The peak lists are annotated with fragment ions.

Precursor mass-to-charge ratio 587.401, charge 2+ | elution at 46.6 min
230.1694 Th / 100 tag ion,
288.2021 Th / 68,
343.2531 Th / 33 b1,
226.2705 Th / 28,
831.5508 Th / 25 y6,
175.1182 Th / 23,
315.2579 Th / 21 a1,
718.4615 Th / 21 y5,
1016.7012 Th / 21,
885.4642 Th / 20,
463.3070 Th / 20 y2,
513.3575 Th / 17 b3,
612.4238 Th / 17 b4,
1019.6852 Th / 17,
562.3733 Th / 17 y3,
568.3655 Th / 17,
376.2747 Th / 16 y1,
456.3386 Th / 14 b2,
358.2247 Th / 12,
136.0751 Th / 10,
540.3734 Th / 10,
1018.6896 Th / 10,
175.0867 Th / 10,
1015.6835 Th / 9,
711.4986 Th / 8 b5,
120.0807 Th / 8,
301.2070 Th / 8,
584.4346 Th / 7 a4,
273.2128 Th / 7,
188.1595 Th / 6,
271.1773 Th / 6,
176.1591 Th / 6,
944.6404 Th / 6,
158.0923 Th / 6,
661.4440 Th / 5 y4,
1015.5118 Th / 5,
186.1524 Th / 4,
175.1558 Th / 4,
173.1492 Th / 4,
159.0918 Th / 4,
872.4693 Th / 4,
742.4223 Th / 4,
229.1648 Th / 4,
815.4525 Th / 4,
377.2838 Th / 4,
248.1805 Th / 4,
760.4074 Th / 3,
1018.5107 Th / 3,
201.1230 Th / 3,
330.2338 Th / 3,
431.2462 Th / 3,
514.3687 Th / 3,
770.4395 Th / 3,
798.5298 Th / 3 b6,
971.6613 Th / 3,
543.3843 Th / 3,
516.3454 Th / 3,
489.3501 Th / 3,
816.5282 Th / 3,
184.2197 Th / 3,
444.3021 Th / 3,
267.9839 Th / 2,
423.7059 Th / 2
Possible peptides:
1. [TMT6plex]-LLGVVSK[TMT6plex] (99%)
Modifications: a TMT 6/10/11-plex tag on the N-terminus and a TMT 6/10/11-plex tag on K7
Elemental formula: C49[13C]8H102N10[15N]2O13
Calculated monoisotopic mass: 1172.7898 Da
Intensity explained: 45%
Backbone bonds with an ion: 6 of 6
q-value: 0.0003
Measured neutral mass: 1172.787 Da
Residues whose order the peaks leave open: none

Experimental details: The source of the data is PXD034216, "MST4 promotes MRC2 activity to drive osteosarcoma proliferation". The sample analysed here came from Homo sapiens. Sample conditions: strain: SaOS-2; material: osteosarcoma cells; tmt mix: MST4 overexpression and empty vector control, three replicates each. The protease used was trypsin. Instrument and fragmentation method: Orbitrap Fusion, HCD.